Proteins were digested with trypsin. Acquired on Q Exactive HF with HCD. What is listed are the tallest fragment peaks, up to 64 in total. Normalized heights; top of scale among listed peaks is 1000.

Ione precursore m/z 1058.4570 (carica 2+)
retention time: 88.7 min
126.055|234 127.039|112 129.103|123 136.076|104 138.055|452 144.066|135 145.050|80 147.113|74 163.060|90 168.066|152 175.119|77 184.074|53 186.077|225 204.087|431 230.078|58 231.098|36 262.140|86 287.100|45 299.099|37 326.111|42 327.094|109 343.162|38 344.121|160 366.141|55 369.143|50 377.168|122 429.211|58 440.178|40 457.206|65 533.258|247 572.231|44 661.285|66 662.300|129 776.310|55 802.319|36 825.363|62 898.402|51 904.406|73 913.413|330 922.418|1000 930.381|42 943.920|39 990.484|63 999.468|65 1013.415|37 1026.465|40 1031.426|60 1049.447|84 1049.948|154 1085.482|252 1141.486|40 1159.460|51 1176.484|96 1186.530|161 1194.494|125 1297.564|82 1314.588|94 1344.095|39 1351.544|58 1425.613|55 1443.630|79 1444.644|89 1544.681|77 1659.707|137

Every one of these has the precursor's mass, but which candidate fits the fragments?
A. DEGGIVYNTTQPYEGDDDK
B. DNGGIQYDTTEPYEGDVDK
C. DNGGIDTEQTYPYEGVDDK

Candidate C. Match counts for b and y ions: 3 for A, 13 for B and 23 for C.

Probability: 0.99
Peak annotations: y8 922.418, y9 1085.482, y5 533.258, y10 1186.530, b4 344.121, precursor-NH3(2+) 1049.948, y14 1659.707, y6 662.300, b11 1194.494, y1-H2O 129.103, y3 377.168, b4-NH3 327.094, imm Y 136.076, b11-H2O 1176.484, y11 1314.588, y12 isotope 1444.644, y2 262.140, precursor-H2O(2+) 1049.447, y11-NH3 1297.564, y12 1443.630, y13 1544.681, y1 147.113, y8-H2O 904.406, int(PYEGVD) 661.285, b5 457.206, y7 825.363, b10 1031.426, b2 230.078, a5 429.211, y12-H2O 1425.613, b3 287.100, b6 572.231, b4-H2O 326.111, b9 930.381, b5-NH3 440.178, y17(2+) 943.920, int(GGID) 343.162, b10-H2O 1013.415, int(TE) 231.098, b8 802.319